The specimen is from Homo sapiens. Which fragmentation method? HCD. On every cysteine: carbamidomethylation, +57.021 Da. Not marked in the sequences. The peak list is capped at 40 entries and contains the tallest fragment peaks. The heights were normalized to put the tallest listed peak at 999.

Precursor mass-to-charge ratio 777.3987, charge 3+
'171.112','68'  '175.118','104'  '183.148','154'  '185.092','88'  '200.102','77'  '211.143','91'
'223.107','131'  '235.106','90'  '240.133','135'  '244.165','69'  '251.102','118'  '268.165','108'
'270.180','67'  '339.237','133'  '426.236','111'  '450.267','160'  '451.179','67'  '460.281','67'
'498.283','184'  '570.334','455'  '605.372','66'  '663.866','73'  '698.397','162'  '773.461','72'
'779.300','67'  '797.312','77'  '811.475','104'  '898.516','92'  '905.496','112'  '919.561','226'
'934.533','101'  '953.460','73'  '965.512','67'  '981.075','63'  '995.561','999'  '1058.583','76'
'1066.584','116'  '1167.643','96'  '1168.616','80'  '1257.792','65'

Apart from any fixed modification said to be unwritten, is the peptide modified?
No, none to report.

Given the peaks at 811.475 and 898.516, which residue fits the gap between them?
A residue mass of 87.032, that of serine (S), matches the observed gap of 87.041.

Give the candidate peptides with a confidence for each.
SYAECSVPIGVTAPSLQPVQAR, probability 0.99

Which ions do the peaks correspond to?
175.118 (y1) | 570.334 (y5) | 698.397 (y6) | 811.475 (y7) | 898.516 (y8) | 995.561 (y9) | 498.283 (y9++) | 1167.643 (y11) | 251.102 (b2) | 451.179 (b4) | 797.312 (b7) | 779.300 (b7-H2O) | 223.107 (a2) | 171.112 (internal IG) | 183.148 (internal PI-CO) | 185.092 (internal PS) | 200.102 (internal QA) | 211.143 (internal PI) | 235.106 (internal YA) | 268.165 (internal PIG) | 270.180 (internal IGV) | 426.236 (internal PSLQ)

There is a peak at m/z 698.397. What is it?
The ion at m/z 698.397 is y6, corresponding to the last 6 residues (QPVQAR), charge 1+.

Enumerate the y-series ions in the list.
y1, y5, y6, y7, y8, y9 and y11.